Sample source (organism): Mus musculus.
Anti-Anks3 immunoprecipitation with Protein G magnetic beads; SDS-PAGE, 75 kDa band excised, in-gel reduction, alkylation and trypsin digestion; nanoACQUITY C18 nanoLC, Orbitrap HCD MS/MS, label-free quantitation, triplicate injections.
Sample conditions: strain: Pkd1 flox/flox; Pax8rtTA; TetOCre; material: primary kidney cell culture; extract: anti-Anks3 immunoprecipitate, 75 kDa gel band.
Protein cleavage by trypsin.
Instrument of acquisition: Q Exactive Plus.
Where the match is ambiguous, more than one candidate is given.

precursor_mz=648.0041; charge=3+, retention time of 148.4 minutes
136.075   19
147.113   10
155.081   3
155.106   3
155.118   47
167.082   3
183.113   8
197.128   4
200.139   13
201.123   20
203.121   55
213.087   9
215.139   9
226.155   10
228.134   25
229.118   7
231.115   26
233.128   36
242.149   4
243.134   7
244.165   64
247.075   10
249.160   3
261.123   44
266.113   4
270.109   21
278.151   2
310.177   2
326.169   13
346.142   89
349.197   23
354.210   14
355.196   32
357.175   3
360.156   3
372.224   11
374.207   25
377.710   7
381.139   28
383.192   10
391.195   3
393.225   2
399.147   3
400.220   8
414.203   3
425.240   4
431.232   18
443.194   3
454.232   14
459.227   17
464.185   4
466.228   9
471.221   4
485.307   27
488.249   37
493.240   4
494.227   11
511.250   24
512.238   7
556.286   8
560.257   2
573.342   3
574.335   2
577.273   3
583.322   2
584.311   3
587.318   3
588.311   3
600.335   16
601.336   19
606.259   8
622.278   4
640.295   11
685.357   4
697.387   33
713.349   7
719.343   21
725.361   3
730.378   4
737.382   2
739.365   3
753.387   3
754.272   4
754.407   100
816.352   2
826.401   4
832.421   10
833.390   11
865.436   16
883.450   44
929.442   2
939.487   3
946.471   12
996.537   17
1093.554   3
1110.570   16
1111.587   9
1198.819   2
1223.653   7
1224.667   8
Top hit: VMDIPYLNLEGPDLQPK - 0.99
Elemental formula: C88H140N20O27S; Calculated mass: 1940.9918 Da; Mass error: -0.7 ppm; Explained intensity: 79%; Backbone bonds with an ion: 15 of 16; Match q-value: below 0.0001; From protein: Poly(A)-specific ribonuclease PARN (Parn, Q8VDG3); Residues whose order the peaks leave open: V1-M2
Peaks accounted for: 754.407: y7, 346.142: b3, 244.165: y2, 203.121: a2, 883.450: y8, 261.123: internal PY, 488.249: internal PYLN, 233.128: internal PY-CO, 697.387: y6, 355.196: y3-NH3, 485.307: y4, 231.115: b2, 374.207: internal IPY, 228.134: internal LN, 349.197: y6(2+), 719.343: b6, 270.109: internal GPD, 201.123: internal DI-CO, 601.336: internal PYLNL, 136.075: imm(Y), 431.232: a4, 459.227: b4, 996.537: y9, 865.436: y8-H2O, 1110.570: y10, 600.335: y5, 454.232: internal PDLQ, 354.210: y3-H2O, 200.139: internal LN-CO, 326.169: internal DIP, 946.471: b8, 372.224: y3, 226.155: y2-H2O, 147.113: y1, 247.075: internal MD, 832.421: b7, 383.192: internal GPDL, 213.087: internal PD, 215.139: internal LE-CO, 556.286: b5, 1224.667: y11 M+1, 229.118: internal DI, 1223.653: y11, 377.710: y7(2+), 243.134: internal LE, 242.149: internal LQ, 685.357: y12-NH3(2+), 730.378: internal PYLNLE, 1093.554: y10-NH3, 360.156: internal MDI, 357.175: internal NLE, 391.195: internal YLN, 399.147: internal EGPD, 155.081: internal GP, 929.442: b8-NH3, 737.382: y7-NH3